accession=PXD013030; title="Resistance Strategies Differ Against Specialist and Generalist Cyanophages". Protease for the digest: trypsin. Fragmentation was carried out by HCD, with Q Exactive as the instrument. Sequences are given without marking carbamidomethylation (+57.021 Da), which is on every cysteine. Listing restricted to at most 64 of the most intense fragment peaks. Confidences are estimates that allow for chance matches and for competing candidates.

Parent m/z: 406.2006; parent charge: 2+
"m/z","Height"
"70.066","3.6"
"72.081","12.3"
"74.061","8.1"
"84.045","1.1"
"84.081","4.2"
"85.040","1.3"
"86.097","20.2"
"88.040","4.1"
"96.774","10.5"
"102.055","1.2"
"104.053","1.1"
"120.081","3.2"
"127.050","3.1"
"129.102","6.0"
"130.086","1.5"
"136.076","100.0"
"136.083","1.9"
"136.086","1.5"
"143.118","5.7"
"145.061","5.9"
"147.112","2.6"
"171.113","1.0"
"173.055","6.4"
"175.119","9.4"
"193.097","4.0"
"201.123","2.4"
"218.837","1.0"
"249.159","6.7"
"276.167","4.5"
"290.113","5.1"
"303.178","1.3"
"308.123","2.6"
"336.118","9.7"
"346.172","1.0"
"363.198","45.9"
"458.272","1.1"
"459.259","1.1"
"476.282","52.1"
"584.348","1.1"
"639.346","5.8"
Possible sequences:
  DGYLSTR	98%
PTMs: none
Formula: C34H54N10O13
Theoretical neutral mass: 810.3872 Da
Cleavages seen: 5 of 6
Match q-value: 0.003
Measured neutral mass: 810.387 Da
Fragment assignments:
m/z 175.119: y1 +R
m/z 276.167: y2 +T
m/z 363.198: y3 +S
m/z 476.282: y4 +L
m/z 639.346: y5 +Y
m/z 173.055: b2 +DG
m/z 336.118: b3 +Y
m/z 346.172: y3-NH3
m/z 458.272: y4-H2O
m/z 459.259: y4-NH3
m/z 88.040: a1
m/z 145.061: a2
m/z 308.123: a3
m/z 201.123: int LS
m/z 74.061: imm. T
m/z 86.097: imm. L/I
m/z 136.076: imm. Y